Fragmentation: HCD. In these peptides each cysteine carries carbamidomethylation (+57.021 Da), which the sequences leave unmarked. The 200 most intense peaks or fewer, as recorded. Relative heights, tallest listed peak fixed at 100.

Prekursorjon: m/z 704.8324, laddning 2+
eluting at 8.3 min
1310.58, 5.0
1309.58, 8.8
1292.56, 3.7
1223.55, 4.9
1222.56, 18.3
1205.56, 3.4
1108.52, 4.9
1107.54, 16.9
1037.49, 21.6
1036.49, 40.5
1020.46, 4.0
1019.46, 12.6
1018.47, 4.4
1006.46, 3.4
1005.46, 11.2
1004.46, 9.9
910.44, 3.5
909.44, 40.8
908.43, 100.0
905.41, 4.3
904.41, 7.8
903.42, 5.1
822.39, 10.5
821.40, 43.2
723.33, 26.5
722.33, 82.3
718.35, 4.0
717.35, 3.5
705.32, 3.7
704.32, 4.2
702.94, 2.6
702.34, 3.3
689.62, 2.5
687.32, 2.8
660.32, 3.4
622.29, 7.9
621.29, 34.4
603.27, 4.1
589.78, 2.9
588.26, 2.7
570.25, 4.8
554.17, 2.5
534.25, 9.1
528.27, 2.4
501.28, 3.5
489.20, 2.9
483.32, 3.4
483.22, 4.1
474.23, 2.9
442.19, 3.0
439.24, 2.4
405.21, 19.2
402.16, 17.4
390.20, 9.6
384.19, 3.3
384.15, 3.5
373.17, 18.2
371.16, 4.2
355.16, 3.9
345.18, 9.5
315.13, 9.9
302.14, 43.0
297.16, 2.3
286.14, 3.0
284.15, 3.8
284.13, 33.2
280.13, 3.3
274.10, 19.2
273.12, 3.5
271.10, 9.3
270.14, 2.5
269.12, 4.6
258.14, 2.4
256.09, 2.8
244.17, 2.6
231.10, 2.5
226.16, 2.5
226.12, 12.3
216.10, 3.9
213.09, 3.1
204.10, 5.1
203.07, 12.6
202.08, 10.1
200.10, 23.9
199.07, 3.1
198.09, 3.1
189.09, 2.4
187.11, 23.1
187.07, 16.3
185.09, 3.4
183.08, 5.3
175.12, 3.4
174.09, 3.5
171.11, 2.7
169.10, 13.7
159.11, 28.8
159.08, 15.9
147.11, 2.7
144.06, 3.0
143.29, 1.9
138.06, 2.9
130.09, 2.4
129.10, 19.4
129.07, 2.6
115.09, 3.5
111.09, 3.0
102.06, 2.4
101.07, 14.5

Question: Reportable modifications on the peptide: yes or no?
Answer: Yes. Present: deamidation on N3.

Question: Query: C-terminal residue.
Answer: T, threonine.

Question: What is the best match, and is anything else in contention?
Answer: VSN[+0.9840]AQSVTSERET
How sure: 99%

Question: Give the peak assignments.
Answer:
101.07,imm Q
102.06,y1-H2O
159.08,int N[+0.9840]A-CO
159.11,a2
169.10,b2-H2O
187.07,int N[+0.9840]A
187.11,b2
189.09,int TS
198.09,int QS-H2O
200.10,int AQ
203.07,int SN[+0.9840]
216.10,int QS
231.10,y2-H2O
256.09,int SN[+0.9840]A-H2O
274.10,int SN[+0.9840]A
284.13,b3-H2O
302.14,b3
315.13,int N[+0.9840]AQ
345.18,a4
355.16,b4-H2O
373.17,b4
402.16,int SN[+0.9840]AQ
405.21,y3
474.23,int TSER
483.22,b5-H2O
534.25,y4
570.25,b6-H2O
588.26,b6
603.27,y5-H2O
621.29,y5
622.29,y5 iso1
687.32,b7
722.33,y6
723.33,y6 iso1
821.40,y7
908.43,y8
909.44,y8 iso1
910.44,y8 iso2
1004.46,b10
1005.46,b10 iso1
1006.46,b10 iso2
1018.47,y9-H2O
1019.46,y9-NH3
1020.46,y9-NH3 iso1
1036.49,y9
1037.49,y9 iso1
1107.54,y10
1222.56,y11
1292.56,y12-NH3
1309.58,y12
1310.58,y12 iso1

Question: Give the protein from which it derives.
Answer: Monocarboxylate transporter 2 (SLC16A7, O60669), residues 464 to 476.

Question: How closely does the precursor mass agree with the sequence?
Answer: With a calculated m/z of 704.8312, the error comes to +1.8 ppm.

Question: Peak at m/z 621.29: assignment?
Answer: m/z 621.29 is labelled y5, which refers to the last 5 residues (SERET), charge 1+.

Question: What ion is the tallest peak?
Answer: Ion: y8. m/z: 908.43. Corresponds to the last 8 residues (SVTSERET), charge 1+.